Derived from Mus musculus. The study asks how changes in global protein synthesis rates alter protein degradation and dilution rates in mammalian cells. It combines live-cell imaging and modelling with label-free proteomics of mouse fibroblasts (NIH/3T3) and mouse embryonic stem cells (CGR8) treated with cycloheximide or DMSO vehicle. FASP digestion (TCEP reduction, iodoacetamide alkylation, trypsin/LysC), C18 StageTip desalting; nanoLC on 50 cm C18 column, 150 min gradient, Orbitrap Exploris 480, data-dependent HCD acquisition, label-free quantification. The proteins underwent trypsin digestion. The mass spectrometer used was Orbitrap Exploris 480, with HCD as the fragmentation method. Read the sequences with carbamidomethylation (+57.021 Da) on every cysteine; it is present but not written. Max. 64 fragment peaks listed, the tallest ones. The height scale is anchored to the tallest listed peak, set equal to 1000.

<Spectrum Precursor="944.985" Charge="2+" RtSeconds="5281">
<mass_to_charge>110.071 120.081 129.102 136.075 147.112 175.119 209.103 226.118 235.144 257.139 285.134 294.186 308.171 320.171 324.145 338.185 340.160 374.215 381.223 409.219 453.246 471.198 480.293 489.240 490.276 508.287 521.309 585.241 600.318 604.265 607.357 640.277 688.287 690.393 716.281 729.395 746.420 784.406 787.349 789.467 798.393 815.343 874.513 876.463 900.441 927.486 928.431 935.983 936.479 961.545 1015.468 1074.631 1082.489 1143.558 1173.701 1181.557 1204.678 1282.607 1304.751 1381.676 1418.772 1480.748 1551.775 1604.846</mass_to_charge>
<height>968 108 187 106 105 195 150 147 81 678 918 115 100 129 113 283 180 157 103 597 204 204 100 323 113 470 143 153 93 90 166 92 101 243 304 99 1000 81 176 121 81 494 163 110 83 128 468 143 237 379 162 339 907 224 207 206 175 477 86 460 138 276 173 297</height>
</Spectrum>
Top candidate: HFGENMVISKPQNLFK, probability 0.99
Formula: C86H133N23O23S
Calculated mass: 1887.9665 Da
Bond coverage: 12 of 15
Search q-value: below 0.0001
Source protein: Myb-binding protein 1A (Mybbp1a, Q7TPV4)
Protein positions: 330-345
Observed mass: 1887.955 Da
Stretches of unproven order: G3-E4, P11-Q12, N13-L14
Peak annotations: {"immonium H": 110.071, "immonium F": 120.081, "y1-H2O": 129.102, "y1": 147.112, "int. PQ": 226.118, "a2": 257.139, "b2": 285.134, "b3-H2O": 324.145, "int. PQN": 340.160, "int. PQNL": 453.246, "b4": 471.198, "y4": 521.309, "b5": 585.241, "int. PQNLF": 600.318, "a6": 688.287, "b6": 716.281, "y6-NH3": 729.395, "y6": 746.420, "a7": 787.349, "b14 2+": 798.393, "b7": 815.343, "y7": 874.513, "y15 2+": 876.463, "a8": 900.441, "b8": 928.431, "prec-H2O 2+": 935.983, "prec-NH3 2+": 936.479, "y8": 961.545, "b9": 1015.468, "y9": 1074.631, "b10": 1143.558, "y10": 1173.701, "y11": 1304.751, "y12": 1418.772, "y14": 1604.846}